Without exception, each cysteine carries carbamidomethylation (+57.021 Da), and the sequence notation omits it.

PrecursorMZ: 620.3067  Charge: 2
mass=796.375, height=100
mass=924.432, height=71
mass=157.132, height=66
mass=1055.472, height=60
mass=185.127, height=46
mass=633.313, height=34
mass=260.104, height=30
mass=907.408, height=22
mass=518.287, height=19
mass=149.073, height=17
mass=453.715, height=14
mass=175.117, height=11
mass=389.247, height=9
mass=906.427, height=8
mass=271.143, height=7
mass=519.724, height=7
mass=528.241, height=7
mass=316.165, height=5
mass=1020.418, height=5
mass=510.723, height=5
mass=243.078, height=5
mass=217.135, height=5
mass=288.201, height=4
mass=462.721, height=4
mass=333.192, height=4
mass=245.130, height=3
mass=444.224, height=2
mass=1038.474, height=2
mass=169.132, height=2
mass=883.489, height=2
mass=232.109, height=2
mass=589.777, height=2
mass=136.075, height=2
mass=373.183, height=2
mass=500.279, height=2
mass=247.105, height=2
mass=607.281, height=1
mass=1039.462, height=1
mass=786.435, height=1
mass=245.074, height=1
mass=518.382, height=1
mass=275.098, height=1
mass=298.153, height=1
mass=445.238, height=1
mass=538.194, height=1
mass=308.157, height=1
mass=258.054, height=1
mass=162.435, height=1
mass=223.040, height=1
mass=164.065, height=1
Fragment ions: imm. Y (136.075); a2 (157.132); y1 (175.117); b2 (185.127); internal LM-CO (217.135); internal MQ-CO (232.109); internal DE (245.074); internal LM (245.130); internal MQ (260.104); y2 (288.201); b3-H2O (298.153); y5-H2O^2 (308.157); b3 (316.165); y3 (389.247); b4 (444.224); y7-H2O^2 (453.715); y7^2 (462.721); y4-H2O (500.279); y4 (518.287); y8-NH3^2 (519.724); y8^2 (528.241); internal MQYD (538.194); b5 (607.281); y5 (633.313); y6 (796.375); y7-H2O (906.427); y7-NH3 (907.408); y7 (924.432); y8 (1055.472)
Sequence: ALMQYDETLR
How sure: firm, 99%
PTMs: none
Molecular formula: C53H86N14O18S
Precursor mass error: +1.9 ppm
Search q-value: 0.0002
Measured neutral mass: 1238.599 Da
Stretches of unproven order: A1-L2

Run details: The sample was digested using trypsin. Mass spectrometer Orbitrap Exploris 480, fragmentation HCD.